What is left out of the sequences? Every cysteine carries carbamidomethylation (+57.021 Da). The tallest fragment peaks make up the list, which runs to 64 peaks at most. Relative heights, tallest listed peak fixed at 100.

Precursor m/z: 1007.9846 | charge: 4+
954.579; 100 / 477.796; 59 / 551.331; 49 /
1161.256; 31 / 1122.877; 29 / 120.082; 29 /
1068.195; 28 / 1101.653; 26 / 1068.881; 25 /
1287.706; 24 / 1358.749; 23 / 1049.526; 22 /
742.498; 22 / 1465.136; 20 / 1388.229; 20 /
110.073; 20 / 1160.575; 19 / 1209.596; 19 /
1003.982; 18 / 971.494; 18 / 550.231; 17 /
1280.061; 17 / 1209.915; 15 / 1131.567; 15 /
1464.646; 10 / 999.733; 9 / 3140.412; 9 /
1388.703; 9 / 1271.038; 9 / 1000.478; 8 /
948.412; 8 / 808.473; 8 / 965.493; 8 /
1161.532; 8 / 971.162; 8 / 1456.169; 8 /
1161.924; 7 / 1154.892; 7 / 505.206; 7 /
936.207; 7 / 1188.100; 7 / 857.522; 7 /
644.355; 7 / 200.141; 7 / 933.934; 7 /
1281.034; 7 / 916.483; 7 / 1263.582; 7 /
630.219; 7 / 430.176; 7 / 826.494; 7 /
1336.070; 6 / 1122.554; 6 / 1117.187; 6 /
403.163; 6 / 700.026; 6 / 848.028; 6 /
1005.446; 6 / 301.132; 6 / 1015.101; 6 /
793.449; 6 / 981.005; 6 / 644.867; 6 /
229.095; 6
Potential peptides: {"SSNNFNYGAYHSLEAIYHEMDNIAADFPDLARRVK": 0.90}
Formula: C178H262N50O56S
Calculated mass: 4027.8911 Da
Mass error: +4.5 ppm
Explained intensity: 63%
Bond coverage: 15 of 34
Organism: Homo sapiens
Measured neutral mass: 4027.909 Da
Residues the ladder does not order: S1-N4, G8-Y10, H11-Y17, M20-D21, N22-I23, A25-D26, L30-K35
Fragment ions:
954.579; 100 = y8 / 477.796; 59 = y8++ / 551.331; 49 = y9++ /
1161.256; 31 = ? / 1122.877; 29 = ? / 120.082; 29 = F immonium /
1068.195; 28 = y28+++ / 1101.653; 26 = y9 / 1068.881; 25 = ? /
1287.706; 24 = y11 / 1358.749; 23 = y12 / 1049.526; 22 = y18++ /
742.498; 22 = y6 / 1465.136; 20 = b26++ 13C / 1388.229; 20 = ? /
110.073; 20 = H immonium / 1160.575; 19 = y30+++ / 1209.596; 19 = y31+++ /
1003.982; 18 = ? / 971.494; 18 = y25+++ 13C / 550.231; 17 = b5 /
1280.061; 17 = ? / 1209.915; 15 = ? / 1131.567; 15 = ? /
1464.646; 10 = b26++ / 999.733; 9 = ? / 3140.412; 9 = ? /
1388.703; 9 = ? / 1271.038; 9 = b22-NH3++ / 1000.478; 8 = ? /
948.412; 8 = ? / 808.473; 8 = ? / 965.493; 8 = ? /
1161.532; 8 = ? / 971.162; 8 = y25+++ / 1456.169; 8 = ? /
1161.924; 7 = ? / 1154.892; 7 = ? / 505.206; 7 = ? /
936.207; 7 = ? / 1188.100; 7 = ? / 857.522; 7 = y7 /
644.355; 7 = y11++ / 200.141; 7 = ? / 933.934; 7 = ? /
1281.034; 7 = ? / 916.483; 7 = y16++ / 1263.582; 7 = ? /
630.219; 7 = ? / 430.176; 7 = int(YHE) / 826.494; 7 = ? /
1336.070; 6 = b23++ / 1122.554; 6 = y29+++ / 1117.187; 6 = ? /
403.163; 6 = b4 / 700.026; 6 = y18+++ / 848.028; 6 = ? /
1005.446; 6 = ? / 301.132; 6 = int(YH) / 1015.101; 6 = ? /
793.449; 6 = y14++ / 981.005; 6 = y17++ / 644.867; 6 = ? /
229.095; 6 = int(NN)

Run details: Species: Homo sapiens. The digestion used trypsin. The fragments were produced by HCD.